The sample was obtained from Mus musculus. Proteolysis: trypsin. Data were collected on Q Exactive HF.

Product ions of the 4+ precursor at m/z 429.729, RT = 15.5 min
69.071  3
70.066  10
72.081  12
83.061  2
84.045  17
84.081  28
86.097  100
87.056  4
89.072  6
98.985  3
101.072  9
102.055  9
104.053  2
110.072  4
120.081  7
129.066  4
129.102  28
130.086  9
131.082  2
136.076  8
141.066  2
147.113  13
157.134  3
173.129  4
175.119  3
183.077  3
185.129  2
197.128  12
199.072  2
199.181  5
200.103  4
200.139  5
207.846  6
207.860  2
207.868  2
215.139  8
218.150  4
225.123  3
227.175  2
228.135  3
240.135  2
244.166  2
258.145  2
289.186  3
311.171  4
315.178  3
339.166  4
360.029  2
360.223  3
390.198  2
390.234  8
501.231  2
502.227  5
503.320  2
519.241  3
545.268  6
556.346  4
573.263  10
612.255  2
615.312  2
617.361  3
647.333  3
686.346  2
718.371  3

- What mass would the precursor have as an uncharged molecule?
  Multiplying (m/z − 1.00728) by 4 gives a neutral mass of 1714.887 Da.

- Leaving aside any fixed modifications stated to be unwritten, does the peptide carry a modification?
  Modifications to report: none.

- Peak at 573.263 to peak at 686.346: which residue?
  Delta = 113.083; match: leucine or isoleucine (L/I) (residue mass 113.084).

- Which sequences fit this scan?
  ASREEILAQAKENEK - 99%

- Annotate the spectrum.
  84.045 = immonium E-H2O; 84.081 = immonium K-NH3; 86.097 = immonium L/I; 87.056 = immonium N; 101.072 = immonium Q; 102.055 = immonium E; 129.102 = y1-H2O; 130.086 = y1-NH3; 131.082 = a2; 141.066 = b2-H2O; 147.113 = y1; 258.145 = y2-H2O; 315.178 = b3; 390.198 = y3; 501.231 = y4-H2O; 502.227 = internal SREE; 519.241 = y4; 545.268 = a5; 573.263 = b5; 647.333 = y5; 686.346 = b6; 718.371 = y6

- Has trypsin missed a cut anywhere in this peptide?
  2 missed, following R3 and K11.

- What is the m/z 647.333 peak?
  The signal at m/z 647.333 corresponds to y5, namely the last 5 residues (KENEK), charge 1+.